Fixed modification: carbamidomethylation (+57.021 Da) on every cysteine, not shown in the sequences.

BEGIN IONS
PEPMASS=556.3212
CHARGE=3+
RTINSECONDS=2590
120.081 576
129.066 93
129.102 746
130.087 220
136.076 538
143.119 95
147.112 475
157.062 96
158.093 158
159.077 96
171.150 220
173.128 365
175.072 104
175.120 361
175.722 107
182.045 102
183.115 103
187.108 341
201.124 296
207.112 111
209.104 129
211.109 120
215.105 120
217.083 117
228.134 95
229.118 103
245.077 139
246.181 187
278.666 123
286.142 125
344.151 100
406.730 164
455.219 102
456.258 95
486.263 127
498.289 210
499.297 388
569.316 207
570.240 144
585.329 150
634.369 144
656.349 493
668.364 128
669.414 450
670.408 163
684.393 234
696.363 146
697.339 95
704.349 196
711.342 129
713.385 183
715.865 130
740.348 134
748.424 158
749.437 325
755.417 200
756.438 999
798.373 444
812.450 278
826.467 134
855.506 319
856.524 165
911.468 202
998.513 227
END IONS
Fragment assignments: y7 at 756.438, y6 at 669.414, y4 at 499.297, y1 at 175.120, y8 at 855.506, b7 at 812.450, b6 at 684.393, a2 at 171.150, b7++ at 406.730, y1-NH3 at 158.093, b5 at 585.329, y5++ at 278.666, b8++ at 456.258
Potential peptides:
* VVKEEVQVSLGPQVR, probability 0.99
Formula: C73H127N21O23
Monoisotopic mass: 1665.9414 Da
Mass error: +0.2 ppm
Intensity explained: 28%
Backbone bonds with an ion: 8 of 14
Observed mass: 1665.942 Da

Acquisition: Digested with trypsin. Which instrument? Q Exactive HF.